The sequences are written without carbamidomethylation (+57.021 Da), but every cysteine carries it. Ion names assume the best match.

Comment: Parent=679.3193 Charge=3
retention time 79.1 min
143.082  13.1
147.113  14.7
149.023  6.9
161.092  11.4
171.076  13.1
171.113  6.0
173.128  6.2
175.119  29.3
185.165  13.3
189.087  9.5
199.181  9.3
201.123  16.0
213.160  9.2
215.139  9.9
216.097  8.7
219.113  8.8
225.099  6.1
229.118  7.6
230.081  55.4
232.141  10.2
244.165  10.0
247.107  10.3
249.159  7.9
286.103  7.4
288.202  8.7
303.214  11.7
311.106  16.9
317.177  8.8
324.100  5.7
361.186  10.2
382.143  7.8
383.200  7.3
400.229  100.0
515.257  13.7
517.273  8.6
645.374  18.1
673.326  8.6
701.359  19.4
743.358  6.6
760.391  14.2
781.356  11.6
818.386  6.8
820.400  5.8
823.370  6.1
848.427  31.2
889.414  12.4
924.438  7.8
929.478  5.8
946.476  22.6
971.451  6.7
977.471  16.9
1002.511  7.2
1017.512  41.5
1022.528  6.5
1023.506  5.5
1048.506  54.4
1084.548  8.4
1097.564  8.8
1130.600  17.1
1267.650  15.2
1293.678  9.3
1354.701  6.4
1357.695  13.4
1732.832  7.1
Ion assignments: y1 +K = 147.11; y2 +R = 303.21; y5 +NLD = 645.37; y6 +D = 760.39; y7 +W = 946.48; y8 +A = 1017.51; y9 +L = 1130.60; y10 +H = 1267.65; y11 +S = 1354.70; y14 +SQY = 1732.83; y15++ +D = 924.44; b2 +ST = 189.09; y3-H2O = 400.23; y6-NH3 = 743.36; b2-H2O = 171.08; b3-H2O = 286.10; a2 = 161.09; precursor-H2O+++ = 673.33
Proposed sequence: STDSQYSHLAWDNLDRK, probability 99%
Mass error: -1.7 ppm
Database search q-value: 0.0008
Precursor neutral mass: 2034.936 Da
Peptide ends: one end was not made by the enzyme

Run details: In terms of species, the sample is from Schistosoma mansoni. Experimental condition: material: male posterior third (back end); time: adult, 45 days after mouse infection; sex: male. Protease: trypsin.